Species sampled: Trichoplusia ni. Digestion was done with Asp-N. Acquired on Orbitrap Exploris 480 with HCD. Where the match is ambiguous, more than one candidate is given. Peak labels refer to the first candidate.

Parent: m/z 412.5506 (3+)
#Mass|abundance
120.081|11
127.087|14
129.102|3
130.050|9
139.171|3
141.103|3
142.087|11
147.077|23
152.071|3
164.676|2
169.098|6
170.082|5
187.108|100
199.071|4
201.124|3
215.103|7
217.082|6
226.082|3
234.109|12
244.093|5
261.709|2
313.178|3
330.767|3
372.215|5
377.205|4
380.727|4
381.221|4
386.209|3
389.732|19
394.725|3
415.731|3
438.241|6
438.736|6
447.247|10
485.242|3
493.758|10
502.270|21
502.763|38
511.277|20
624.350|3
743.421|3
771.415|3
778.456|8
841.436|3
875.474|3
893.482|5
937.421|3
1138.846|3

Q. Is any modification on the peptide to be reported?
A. No modifications to list.

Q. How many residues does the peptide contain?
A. Residue count: 10.

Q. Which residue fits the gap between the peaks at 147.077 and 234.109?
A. Peak-to-peak difference 87.032; matches serine (S), residue mass 87.032.

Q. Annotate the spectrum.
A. 147.077 -> y1 +Q, 234.109 -> y2 +S, 778.456 -> y6, 389.732 -> y6²⁺, 893.482 -> y7 +D, 447.247 -> y7²⁺, 511.277 -> y8²⁺ +Q, 215.103 -> b2 +DV, 130.050 -> y1-NH3, 217.082 -> y2-NH3, 380.727 -> y6-H2O²⁺, 381.221 -> y6-NH3²⁺, 875.474 -> y7-H2O, 438.241 -> y7-H2O²⁺, 438.736 -> y7-NH3²⁺, 502.270 -> y8-H2O²⁺, 502.763 -> y8-NH3²⁺, 187.108 -> a2, 244.093 -> internal-QD, 120.081 -> Imm-F

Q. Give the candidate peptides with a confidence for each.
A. {"DVQDLRKFSQ": 0.99}

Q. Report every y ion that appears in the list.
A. y1, y2, y6, y7 and y8.